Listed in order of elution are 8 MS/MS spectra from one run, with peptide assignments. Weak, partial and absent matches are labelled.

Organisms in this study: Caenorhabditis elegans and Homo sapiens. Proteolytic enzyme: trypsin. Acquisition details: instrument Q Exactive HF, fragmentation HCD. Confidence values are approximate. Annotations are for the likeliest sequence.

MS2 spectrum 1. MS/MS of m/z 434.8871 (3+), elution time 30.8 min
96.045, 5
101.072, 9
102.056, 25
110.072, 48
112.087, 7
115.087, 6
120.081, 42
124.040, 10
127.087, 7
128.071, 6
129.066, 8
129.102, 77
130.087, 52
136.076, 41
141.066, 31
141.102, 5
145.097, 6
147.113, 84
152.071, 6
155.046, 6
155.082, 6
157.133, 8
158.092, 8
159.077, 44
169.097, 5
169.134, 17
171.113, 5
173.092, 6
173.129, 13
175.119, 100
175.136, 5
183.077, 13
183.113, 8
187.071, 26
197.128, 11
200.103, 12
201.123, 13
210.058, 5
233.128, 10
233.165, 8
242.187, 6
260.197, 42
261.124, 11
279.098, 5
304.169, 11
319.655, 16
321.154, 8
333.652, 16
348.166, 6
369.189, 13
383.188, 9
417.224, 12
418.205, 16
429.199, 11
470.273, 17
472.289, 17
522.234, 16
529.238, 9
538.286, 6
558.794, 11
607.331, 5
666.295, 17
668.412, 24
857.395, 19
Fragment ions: 147.113 -> y1, 260.197 -> y2, 538.286 -> y4, 558.794 -> y9++, 187.071 -> b2, 529.238 -> b5, 666.295 -> b6, 333.652 -> b6++, 383.188 -> b7++, 522.234 -> b9++, 129.102 -> y1-H2O, 130.087 -> y1-NH3, 242.187 -> y2-H2O, 159.077 -> a2, 102.056 -> imm. E, 110.072 -> imm. H, 112.087 -> imm. R-NH3, 136.076 -> imm. Y
Peptide: GEADRHVYDLK (secure)
Matched intensity: 48%
From protein: Nucleolar GTP-binding protein 1 (nog-1, O44411)
Neutral mass: 1301.639 Da
Residues whose order the peaks leave open: G1-E2, A3-R5, Y8-D9

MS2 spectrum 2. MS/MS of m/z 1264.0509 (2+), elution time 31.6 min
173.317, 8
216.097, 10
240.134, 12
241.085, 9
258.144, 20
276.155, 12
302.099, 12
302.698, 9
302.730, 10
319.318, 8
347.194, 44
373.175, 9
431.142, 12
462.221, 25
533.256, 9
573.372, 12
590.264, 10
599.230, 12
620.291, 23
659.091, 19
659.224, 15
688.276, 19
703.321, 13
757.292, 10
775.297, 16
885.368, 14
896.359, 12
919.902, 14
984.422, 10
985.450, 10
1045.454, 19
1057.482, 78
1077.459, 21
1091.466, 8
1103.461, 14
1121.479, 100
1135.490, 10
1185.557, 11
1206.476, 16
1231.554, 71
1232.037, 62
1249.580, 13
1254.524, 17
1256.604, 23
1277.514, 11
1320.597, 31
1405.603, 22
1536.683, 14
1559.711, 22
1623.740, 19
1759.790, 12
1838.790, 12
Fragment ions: 276.155 -> y2, 347.194 -> y3, 462.221 -> y4, 533.256 -> y5, 620.291 -> y6, 896.359 -> y8, 1121.479 -> y10, 1249.580 -> y11, 1320.597 -> y12, 1536.683 -> y14, 1623.740 -> y15, 1838.790 -> y17, 919.902 -> y17++, 984.422 -> y18++, 1077.459 -> y20++, 258.144 -> b3, 373.175 -> b4, 688.276 -> b7, 775.297 -> b8, 1091.466 -> b11, 1206.476 -> b12, 1277.514 -> b13, 1405.603 -> b14, 703.321 -> b14++, 1759.790 -> b17, 1057.482 -> y10-CH4SO, 1103.461 -> y10-H2O, 1231.554 -> y11-H2O, 1256.604 -> y12-CH4SO, 1559.711 -> y15-CH4SO, 1045.454 -> y20-CH4SO++, 240.134 -> b3-H2O, 757.292 -> b8-H2O, 885.368 -> b9-H2O, 1254.524 -> parent-H2O++, 216.097 -> SQ internal, 302.099 -> DGE internal, 431.142 -> DGEE internal
Peptide: ASVDGEESQSTDAKPQEM(+15.99)SADAEK selected as M+1 (probable)
Matched intensity: 80%
From protein: CSD domain-containing protein (cey-2, P91306)
Neutral mass: 2526.087 Da (M+1 peak)
Residues whose order the peaks leave open: A1-V3, G5-E6, P15-Q16, E23-K24

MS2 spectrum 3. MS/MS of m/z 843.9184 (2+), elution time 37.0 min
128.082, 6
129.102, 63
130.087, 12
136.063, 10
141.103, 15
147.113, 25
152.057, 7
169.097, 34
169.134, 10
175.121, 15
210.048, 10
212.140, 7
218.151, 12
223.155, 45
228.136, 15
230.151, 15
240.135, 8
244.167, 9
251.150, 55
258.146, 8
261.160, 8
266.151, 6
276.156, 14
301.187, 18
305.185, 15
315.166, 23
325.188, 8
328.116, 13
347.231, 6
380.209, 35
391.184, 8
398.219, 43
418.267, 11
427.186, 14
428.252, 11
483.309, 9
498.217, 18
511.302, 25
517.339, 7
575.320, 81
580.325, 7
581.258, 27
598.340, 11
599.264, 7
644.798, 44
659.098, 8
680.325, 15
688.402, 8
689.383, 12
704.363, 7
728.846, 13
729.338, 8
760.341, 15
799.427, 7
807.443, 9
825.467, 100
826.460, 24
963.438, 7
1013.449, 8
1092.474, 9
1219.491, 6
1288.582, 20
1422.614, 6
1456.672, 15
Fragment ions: 147.113 -> y1, 276.156 -> y2, 391.184 -> y3, 963.438 -> y8, 1092.474 -> y9, 1288.582 -> y11, 644.798 -> y11++, 680.325 -> y12++, 1456.672 -> y13, 728.846 -> y13++, 230.151 -> b2, 129.102 -> y1-H2O, 130.087 -> y1-NH3, 258.146 -> y2-H2O, 212.140 -> b2-H2O
Peptide: TKPAPVENESEIDEK selected as M+1 (secure)
Matched intensity: 24%
From protein: Pre-mRNA-splicing factor 18 (prp-18, O45431)
Neutral mass: 1685.822 Da (M+1 peak)
Residues whose order the peaks leave open: T1-K2, P5-V6, N8-I12

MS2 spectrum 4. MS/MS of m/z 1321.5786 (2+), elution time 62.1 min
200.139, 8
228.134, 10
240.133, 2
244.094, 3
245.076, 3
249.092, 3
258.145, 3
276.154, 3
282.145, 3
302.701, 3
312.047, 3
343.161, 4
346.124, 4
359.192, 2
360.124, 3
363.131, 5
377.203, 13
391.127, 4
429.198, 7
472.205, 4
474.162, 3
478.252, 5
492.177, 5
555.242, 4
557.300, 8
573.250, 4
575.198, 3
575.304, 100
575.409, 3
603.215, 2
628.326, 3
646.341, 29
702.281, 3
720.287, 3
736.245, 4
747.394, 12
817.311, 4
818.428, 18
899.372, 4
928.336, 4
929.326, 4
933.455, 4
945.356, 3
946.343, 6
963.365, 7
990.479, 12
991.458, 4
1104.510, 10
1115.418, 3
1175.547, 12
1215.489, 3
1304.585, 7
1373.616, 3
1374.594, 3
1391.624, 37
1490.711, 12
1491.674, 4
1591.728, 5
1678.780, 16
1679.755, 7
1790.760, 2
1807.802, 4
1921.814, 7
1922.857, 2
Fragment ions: 276.154 -> y2, 377.203 -> y3, 478.252 -> y4, 575.304 -> y5, 646.341 -> y6, 747.394 -> y7, 818.428 -> y8, 933.455 -> y9, 990.479 -> y10, 1104.510 -> y11, 1175.547 -> y12, 1304.585 -> y13, 1391.624 -> y14, 1490.711 -> y15, 1591.728 -> y16, 1678.780 -> y17, 1807.802 -> y18, 228.134 -> b2, 343.161 -> b3, 472.205 -> b4, 573.250 -> b5, 720.287 -> b6, 963.365 -> b8, 258.145 -> y2-H2O, 359.192 -> y3-H2O, 557.300 -> y5-H2O, 628.326 -> y6-H2O, 1373.616 -> y14-H2O, 1374.594 -> y14-NH3, 1790.760 -> y18-NH3, 555.242 -> b5-H2O, 702.281 -> b6-H2O, 817.311 -> b7-NH3, 899.372 -> b8-CH4SO, 945.356 -> b8-H2O, 946.343 -> b8-NH3, 200.139 -> a2, 244.094 -> NE internal, 245.076 -> DE internal, 249.092 -> TM(+15.99) internal, 346.124 -> DET internal, 363.131 -> TM(+15.99)N internal, 391.127 -> M(+15.99)NE internal, 429.198 -> PTTE internal, 492.177 -> ETM(+15.99)N internal
Peptide: NLDETM(+15.99)NESTVSEANGDATAPTTEK selected as M+1 (secure)
Matched intensity: 86%
From protein: Putative H/ACA ribonucleoprotein complex subunit 2-like protein (Y48A6B.3, Q9XXD4)
Neutral mass: 2641.143 Da (M+1 peak)
Residues whose order the peaks leave open: N1-L2, E24-K25

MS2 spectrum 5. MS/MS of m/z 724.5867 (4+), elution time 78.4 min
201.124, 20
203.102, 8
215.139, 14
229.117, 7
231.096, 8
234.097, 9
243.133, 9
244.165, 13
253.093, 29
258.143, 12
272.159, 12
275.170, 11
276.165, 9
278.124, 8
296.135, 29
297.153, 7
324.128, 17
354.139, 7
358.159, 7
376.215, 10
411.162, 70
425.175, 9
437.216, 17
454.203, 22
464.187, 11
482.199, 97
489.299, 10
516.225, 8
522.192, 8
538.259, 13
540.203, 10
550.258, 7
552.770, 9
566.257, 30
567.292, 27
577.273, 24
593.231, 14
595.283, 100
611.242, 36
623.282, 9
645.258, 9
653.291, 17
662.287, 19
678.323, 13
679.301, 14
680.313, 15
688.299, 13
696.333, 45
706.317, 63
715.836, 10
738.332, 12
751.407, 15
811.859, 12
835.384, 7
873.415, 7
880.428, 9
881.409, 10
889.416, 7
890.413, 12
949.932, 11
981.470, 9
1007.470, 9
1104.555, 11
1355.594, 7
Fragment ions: none
Peptide: no confident match
Neutral mass: 2894.318 Da

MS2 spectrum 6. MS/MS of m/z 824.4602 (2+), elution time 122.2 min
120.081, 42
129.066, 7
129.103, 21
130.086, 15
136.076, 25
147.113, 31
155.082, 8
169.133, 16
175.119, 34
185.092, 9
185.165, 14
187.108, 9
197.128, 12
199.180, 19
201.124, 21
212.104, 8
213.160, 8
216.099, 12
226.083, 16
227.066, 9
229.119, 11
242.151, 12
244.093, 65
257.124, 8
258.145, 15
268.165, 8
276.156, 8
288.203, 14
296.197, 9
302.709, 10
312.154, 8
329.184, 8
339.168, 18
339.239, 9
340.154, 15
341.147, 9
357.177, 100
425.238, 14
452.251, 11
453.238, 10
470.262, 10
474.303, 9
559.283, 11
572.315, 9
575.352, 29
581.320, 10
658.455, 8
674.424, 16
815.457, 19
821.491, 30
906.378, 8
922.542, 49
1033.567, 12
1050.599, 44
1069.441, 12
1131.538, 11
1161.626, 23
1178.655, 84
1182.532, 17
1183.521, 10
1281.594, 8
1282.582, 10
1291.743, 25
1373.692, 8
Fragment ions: 175.119 -> y1, 288.203 -> y2, 474.303 -> y3, 575.352 -> y4, 674.424 -> y5, 821.491 -> y6, 922.542 -> y7, 1050.599 -> y8, 1178.655 -> y9, 1291.743 -> y10, 244.093 -> b2, 357.177 -> b3, 470.262 -> b4, 1033.567 -> y8-NH3, 1161.626 -> y9-NH3, 581.320 -> y9-NH3++, 226.083 -> b2-H2O, 227.066 -> b2-NH3, 339.168 -> b3-H2O, 340.154 -> b3-NH3, 452.251 -> b4-H2O, 453.238 -> b4-NH3, 216.099 -> a2, 329.184 -> a3, 815.457 -> parent-H2O++, 201.124 -> VT internal, 229.119 -> DL internal, 242.151 -> IQ internal, 257.124 -> QQ internal, 120.081 -> imm. F
Peptide: QDLIQQTFVTK(+58.01)IR (favoured)
Neutral mass: 1646.906 Da

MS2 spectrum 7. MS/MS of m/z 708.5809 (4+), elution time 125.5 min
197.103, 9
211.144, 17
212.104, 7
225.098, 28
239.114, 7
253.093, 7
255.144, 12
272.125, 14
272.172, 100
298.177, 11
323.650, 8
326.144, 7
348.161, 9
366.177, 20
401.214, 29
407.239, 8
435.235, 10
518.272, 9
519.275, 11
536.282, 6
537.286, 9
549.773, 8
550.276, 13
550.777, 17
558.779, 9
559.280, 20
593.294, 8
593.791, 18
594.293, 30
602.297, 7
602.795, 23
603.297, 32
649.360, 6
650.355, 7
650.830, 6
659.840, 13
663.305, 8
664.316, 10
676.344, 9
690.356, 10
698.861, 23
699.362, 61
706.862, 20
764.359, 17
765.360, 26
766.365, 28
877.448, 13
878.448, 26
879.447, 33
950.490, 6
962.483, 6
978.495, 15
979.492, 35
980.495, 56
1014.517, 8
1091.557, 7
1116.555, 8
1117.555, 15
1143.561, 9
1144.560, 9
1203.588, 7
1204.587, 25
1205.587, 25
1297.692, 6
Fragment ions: none
Peptide: none found
Neutral mass: 2830.294 Da

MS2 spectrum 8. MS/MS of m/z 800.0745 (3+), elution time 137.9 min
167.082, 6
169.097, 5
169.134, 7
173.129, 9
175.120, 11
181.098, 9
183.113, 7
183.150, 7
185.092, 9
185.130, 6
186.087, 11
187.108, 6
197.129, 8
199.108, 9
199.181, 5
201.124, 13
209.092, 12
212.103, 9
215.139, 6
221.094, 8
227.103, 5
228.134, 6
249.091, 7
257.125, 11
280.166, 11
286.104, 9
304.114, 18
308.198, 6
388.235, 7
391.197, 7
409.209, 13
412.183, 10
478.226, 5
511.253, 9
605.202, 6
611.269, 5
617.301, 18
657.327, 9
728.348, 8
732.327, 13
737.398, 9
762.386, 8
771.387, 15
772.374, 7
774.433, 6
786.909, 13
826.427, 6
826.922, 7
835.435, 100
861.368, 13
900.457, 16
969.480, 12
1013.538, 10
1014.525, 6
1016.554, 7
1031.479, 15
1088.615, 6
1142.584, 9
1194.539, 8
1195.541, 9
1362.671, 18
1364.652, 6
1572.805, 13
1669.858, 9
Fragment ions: 737.398 -> y6, 900.457 -> y7, 1013.538 -> y8, 1142.584 -> y9, 1362.671 -> y11, 1572.805 -> y13, 786.909 -> y13++, 1669.858 -> y14, 835.435 -> y14++, 227.103 -> b2, 728.348 -> b7, 826.427 -> y14-H2O++, 826.922 -> y14-NH3++, 209.092 -> b2-H2O, 409.209 -> b4-H2O, 611.269 -> b6-H2O, 199.108 -> a2, 286.104 -> TSD-H2O internal, 304.114 -> TSD internal, 308.198 -> PPI internal, 657.327 -> PPIGYE internal
Peptide: EPVTSDVPPIGYEIYYVRGDK selected as M+1 (probable)
Matched intensity: 45%
From protein: Mesocentin (dig-1, Q09165)
Neutral mass: 2397.202 Da (M+1 peak)
Residues whose order the peaks leave open: E1-P2, V3-V7, P9-I10, G11-Y12, Y16-K21